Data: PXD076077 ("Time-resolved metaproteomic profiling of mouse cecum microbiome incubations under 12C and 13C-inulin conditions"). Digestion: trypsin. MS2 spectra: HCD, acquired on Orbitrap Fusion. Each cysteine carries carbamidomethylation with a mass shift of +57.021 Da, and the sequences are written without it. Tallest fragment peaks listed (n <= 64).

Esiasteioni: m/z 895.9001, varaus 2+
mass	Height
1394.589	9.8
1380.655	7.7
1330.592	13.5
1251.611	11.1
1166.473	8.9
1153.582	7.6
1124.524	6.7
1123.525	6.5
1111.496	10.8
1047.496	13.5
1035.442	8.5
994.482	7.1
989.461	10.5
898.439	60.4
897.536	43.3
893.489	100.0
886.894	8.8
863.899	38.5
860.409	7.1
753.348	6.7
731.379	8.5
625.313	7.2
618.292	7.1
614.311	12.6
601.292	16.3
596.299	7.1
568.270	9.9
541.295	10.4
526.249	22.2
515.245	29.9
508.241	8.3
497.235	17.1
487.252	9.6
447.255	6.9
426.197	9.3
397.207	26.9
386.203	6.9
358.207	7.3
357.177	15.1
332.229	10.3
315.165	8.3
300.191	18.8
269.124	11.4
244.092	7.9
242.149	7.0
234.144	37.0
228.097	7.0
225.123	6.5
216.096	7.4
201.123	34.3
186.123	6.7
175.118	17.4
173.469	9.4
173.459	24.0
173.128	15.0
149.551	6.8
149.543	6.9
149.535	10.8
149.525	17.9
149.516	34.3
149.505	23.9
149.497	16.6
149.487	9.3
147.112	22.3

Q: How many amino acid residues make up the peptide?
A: 15 residues long.

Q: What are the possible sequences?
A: IRDTDM(+15.99)ASEMVEYSK - fairly high

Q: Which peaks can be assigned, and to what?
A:
- y1, 147.11
- y2, 234.14
- y3, 397.21
- y4, 526.25
- y5, 625.31
- b5, 601.29
- b9, 1035.44
- b10, 1166.47
- b12, 1394.59
- y4-H2O, 508.24
- b12-CH4SO, 1330.59
- precursor-CH4SO++, 863.90
- precursor-H2O++, 886.89

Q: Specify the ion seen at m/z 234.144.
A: m/z 234.144 is due to y2, that is, the last 2 residues (SK), charge 1+.

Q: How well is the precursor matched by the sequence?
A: The m/z calculates to 895.9004, so the error is -0.3 ppm.

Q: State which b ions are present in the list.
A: b5, b9, b10 and b12.

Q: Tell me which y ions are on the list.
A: y1, y2, y3, y4 and y5.